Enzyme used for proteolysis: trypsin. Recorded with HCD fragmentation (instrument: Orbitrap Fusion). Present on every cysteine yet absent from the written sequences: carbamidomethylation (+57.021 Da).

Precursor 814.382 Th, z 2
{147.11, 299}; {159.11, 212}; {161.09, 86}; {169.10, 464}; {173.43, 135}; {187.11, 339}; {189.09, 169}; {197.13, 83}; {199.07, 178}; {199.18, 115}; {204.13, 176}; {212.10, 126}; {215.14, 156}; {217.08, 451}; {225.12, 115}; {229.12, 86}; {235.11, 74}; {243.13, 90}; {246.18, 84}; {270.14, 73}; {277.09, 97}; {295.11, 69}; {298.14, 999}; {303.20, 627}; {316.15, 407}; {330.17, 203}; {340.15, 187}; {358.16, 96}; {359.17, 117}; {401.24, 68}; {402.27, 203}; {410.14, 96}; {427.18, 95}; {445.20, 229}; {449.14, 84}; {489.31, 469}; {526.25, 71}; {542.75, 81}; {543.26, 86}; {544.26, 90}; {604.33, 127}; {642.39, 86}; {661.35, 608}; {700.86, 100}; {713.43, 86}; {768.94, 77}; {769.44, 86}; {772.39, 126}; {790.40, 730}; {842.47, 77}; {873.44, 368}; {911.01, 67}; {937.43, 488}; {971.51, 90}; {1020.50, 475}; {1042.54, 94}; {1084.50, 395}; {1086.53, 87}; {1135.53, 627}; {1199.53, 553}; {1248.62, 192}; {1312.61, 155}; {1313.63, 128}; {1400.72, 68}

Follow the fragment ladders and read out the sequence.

Precursor m/z 814.382, charge 2+, neutral mass 1626.749 Da.

y ladder, read from the C-terminal end, beginning with water plus a proton (19.018):
y1 147.11: +128.09 = K
y2 246.18: +99.07 = V
y3 303.20: +57.02 = G
y4 402.27: +99.07 = V
y5 489.31: +87.04 = S
y6 604.33: +115.02 = D
y7 661.35: +57.02 = G
y8 790.40: +129.05 = E
y9 937.43: +147.03 = M(+15.99)
y10 1084.50: +147.07 = F
y11 1199.53: +115.03 = D
y12 1312.61: +113.08 = L/I
Gap between the last y ion and the whole peptide (MH+): 315.15 = a gap, not read here

b series, N-terminal residue first, counted from a proton (1.007):
b2 187.11: +186.10 = a mass that would fit S + V
b3 316.15: +129.04 = E
b5 544.26: +228.11 = a mass that would fit D + L/I, or E + V, or M + P

So far the sequence reads <gap 186.10>ELDFM(+15.99)EGDSVGVK, with masses in place of the unread parts. L = Leu or Ile.

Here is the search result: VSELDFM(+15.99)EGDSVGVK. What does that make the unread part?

The gap of 186.10 is VS, calculated 186.100.
Total: 1626.745 Da calculated, 1626.749 Da from the precursor.

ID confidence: very high, 99%
Identified fragments: 147.11: y1 | 159.11: a2 | 169.10: b2-H2O | 187.11: b2 | 189.09: int. SE-CO | 199.07: int. SE-H2O | 215.14: int. EL-CO | 217.08: int. SE | 225.12: int. EL-H2O | 229.12: int. LD | 243.13: int. EL | 246.18: y2 | 277.09: int. M(+15.99)E | 295.11: int. FM(+15.99) | 298.14: b3-H2O | 303.20: y3 | 316.15: b3 | 330.17: int. SEL | 340.15: int. ELD-H2O | 358.16: int. ELD | 402.27: y4 | 445.20: int. SELD | 489.31: y5 | 526.25: b5-H2O | 542.75: y10^2 | 543.26: y10^2 13C | 544.26: b5 | 604.33: y6 | 661.35: y7 | 772.39: y8-H2O | 790.40: y8 | 873.44: y9-CH4SO | 937.43: y9 | 1020.50: y10-CH4SO | 1084.50: y10 | 1135.53: y11-CH4SO | 1199.53: y11 | 1248.62: y12-CH4SO | 1312.61: y12